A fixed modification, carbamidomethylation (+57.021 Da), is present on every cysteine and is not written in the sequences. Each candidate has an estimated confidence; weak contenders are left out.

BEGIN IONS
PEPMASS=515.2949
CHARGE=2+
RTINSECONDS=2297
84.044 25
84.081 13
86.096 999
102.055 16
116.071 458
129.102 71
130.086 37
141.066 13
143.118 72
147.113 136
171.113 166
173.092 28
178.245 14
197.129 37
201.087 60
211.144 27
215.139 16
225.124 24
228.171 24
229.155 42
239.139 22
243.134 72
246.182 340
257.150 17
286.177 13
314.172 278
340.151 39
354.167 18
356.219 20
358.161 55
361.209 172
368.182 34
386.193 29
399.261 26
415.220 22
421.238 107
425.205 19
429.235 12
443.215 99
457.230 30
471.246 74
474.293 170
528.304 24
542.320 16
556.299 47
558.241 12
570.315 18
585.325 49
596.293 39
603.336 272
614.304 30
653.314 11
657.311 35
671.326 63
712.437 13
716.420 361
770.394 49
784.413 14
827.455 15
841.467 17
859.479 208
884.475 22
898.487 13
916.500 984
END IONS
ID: IGE(+14.02)LEIDVK, probable
Modified residues: methylation on E3; Calculated mass: 1028.5754 Da; Mass error: -0.1 ppm; Intensity explained: 85%; Precursor neutral mass: 1028.575 Da; Order not fixed by the main ion series: none
Assigned peaks:
84.044  immonium E-H2O
84.081  immonium K-NH3
86.096  immonium L/I
102.055  immonium E
129.102  y1-H2O
130.086  y1-NH3
143.118  a2
147.113  y1
171.113  b2
173.092  internal GE(+14.02)-CO
201.087  internal GE(+14.02)
215.139  internal LE-CO
225.124  internal LE-H2O
228.171  y2-H2O
229.155  y2-NH3
239.139  internal E(+14.02)L-H2O
243.134  internal LE
246.182  y2
257.150  internal E(+14.02)L
286.177  a3
314.172  b3
340.151  internal EID-H2O
356.219  internal LEI
358.161  internal EID
361.209  y3
368.182  internal E(+14.02)LE-H2O
386.193  internal E(+14.02)LE
421.238  y7-H2O++
443.215  internal GE(+14.02)LE
457.230  internal EIDV
471.246  internal LEID
474.293  y4
528.304  a5
556.299  b5
585.325  y5-H2O
603.336  y5
716.420  y6
784.413  b7
841.467  y7-H2O
859.479  y7
898.487  y8-H2O
916.500  y8

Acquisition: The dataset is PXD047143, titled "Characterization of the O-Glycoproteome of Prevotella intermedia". The origin of the sample is Prevotella intermedia ATCC 25611 = DSM 20706. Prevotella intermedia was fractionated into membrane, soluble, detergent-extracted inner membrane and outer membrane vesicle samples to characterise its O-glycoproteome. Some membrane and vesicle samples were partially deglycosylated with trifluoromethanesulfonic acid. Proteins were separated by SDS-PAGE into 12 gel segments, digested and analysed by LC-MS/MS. The sample: strain: ATCC 25611. Digested with trypsin. Run on Orbitrap Fusion Lumos.